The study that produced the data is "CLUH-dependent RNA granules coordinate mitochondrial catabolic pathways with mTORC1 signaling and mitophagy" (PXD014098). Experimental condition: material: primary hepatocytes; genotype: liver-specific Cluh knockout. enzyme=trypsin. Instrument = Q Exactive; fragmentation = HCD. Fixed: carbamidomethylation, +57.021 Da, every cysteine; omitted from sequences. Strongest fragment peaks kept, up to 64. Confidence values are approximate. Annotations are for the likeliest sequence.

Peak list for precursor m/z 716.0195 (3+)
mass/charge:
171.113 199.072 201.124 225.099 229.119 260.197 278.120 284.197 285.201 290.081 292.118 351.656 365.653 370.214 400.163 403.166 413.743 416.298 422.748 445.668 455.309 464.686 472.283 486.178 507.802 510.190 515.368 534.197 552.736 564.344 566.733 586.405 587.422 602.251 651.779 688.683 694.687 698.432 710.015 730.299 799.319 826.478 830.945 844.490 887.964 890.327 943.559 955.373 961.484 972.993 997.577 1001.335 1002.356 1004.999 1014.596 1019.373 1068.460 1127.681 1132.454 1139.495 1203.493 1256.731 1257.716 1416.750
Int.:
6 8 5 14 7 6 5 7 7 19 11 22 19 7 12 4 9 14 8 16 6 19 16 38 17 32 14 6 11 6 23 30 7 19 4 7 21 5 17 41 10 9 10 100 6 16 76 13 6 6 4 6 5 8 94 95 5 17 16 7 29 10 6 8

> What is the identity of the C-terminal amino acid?
It is lysine (K).

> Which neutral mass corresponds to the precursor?
That works out to 2145.037 Da: (m/z − 1.00728) × 3.

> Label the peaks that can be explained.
{"y(2)+ +LK": 260.197, "y(3)+ +R": 416.298, "y(4)+ +V": 515.368, "y(5)+ +A": 586.405, "y(7)+ +EE": 844.490, "y(7)++": 422.748, "y(8)+ +V": 943.559, "y(8)++": 472.283, "y(9)+ +A": 1014.596, "y(9)++": 507.802, "y(10)+ +I": 1127.681, "y(10)++": 564.344, "y(11)+ +E": 1256.731, "y(12)+ +C": 1416.750, "y(14)++ +PF": 830.945, "y(15)++ +N": 887.964, "y(16)++ +M(ox)": 961.484, "y(17)++ +S": 1004.999, "b(2)+ +HS": 225.099, "b(4)+ +M(ox)N": 486.178, "b(5)++ +P": 292.118, "b(6)+ +F": 730.299, "b(6)++": 365.653, "b(7)+ +C": 890.327, "b(7)++": 445.668, "b(8)+ +E": 1019.373, "b(8)++": 510.190, "b(9)+ +I": 1132.454, "b(9)++": 566.733, "b(10)+ +A": 1203.493, "b(10)++": 602.251, "b(11)++ +V": 651.779, "y(7)-H2O+": 826.478, "y(7)-H2O++": 413.743, "y(9)-NH3+": 997.577, "y(17)-CH4SO++": 972.993, "b(8)-CH4SO+": 955.373, "b(9)-CH4SO+": 1068.460, "b(10)-CH4SO+": 1139.495, "prec-CH4SO+++": 694.687, "prec-H2O+++": 710.015, "int(AV)": 171.113, "int(VE-CO)": 201.124, "int(VE)": 229.119, "int(IAV)": 284.197, "int(CE)": 290.081, "int(CEI)": 403.166}

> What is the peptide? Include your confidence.
HSM(ox)NPFCEIAVEEAVRLK
Estimated probability: 99%

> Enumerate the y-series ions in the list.
y2, y3, y4, y5, y7, y8, y9, y10, y11, y12, y14, y15, y16 and y17.

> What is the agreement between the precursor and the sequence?
Compared with the calculated m/z (716.0188), the error amounts to +0.9 ppm.

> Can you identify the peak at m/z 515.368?
Assignment for m/z 515.368: y(4)+, i.e. the last 4 residues (VRLK), charge 1+.